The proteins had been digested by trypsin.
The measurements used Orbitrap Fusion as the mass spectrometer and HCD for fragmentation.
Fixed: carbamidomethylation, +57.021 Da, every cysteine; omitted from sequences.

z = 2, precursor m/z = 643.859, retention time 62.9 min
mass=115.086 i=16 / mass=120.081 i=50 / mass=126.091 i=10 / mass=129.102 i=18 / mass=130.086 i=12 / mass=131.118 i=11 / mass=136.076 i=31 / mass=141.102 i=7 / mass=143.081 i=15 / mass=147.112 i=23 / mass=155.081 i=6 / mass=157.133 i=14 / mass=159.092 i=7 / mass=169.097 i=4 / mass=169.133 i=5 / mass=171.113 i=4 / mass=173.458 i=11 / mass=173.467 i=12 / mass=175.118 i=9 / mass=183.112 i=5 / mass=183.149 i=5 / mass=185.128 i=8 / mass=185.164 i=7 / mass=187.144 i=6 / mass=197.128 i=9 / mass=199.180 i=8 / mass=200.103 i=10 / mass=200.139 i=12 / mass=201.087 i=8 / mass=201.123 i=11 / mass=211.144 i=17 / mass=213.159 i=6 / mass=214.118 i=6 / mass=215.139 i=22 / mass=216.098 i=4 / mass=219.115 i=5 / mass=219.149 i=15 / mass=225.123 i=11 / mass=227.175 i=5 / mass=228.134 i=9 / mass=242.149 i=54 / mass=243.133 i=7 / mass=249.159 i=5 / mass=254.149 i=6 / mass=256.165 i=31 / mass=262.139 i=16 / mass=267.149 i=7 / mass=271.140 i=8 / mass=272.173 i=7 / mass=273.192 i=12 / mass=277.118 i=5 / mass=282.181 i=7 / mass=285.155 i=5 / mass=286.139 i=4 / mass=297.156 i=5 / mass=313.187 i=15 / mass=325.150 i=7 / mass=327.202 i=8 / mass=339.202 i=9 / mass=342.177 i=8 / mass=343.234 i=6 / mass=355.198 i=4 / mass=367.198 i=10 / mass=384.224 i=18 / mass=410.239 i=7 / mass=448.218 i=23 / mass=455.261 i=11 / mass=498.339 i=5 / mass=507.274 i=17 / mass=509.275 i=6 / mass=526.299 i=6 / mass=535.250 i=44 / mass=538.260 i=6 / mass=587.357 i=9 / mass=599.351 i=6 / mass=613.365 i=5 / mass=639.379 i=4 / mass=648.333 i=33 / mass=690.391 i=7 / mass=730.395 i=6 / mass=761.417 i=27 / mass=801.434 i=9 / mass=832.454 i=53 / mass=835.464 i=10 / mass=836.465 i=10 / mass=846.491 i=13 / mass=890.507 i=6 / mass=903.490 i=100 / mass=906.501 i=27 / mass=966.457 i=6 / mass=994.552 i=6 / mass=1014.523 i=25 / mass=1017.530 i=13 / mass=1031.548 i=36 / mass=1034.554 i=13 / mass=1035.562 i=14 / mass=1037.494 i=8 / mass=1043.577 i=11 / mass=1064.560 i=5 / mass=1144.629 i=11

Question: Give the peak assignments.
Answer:
115.09	a2+
129.10	y1-H2O+
130.09	y1-NH3+
143.08	b2+
147.11	y1+
157.13	internal-AL-CO
159.09	imm(W)
183.11	internal-LS-H2O
185.13	internal-AL
199.18	internal-LL-CO
200.10	internal-QA
201.12	internal-LS
227.18	internal-LL
242.15	internal-LQ
256.17	b3+
262.14	y2+
271.14	internal-QAA
313.19	internal-ALQ
367.20	b4-NH3+
384.22	b4+
448.22	y3+
455.26	b5+
507.27	y9-H2O++
509.28	b6-NH3+
526.30	b6+
535.25	y4+
639.38	b7+
648.33	y5+
761.42	y6+
832.45	y7+
903.49	y8+
1014.52	y9-NH3+
1031.55	y9+
1144.63	y10+

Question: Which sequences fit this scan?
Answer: AALQAALLSWDK (prob. 99%)

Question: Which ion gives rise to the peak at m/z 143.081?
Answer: The ion at m/z 143.081 is b2+, corresponding to the first 2 residues (AA), charge 1+.

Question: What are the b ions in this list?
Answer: b2, b3, b4, b5, b6 and b7.

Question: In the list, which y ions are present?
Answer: y1, y2, y3, y4, y5, y6, y7, y8, y9 and y10.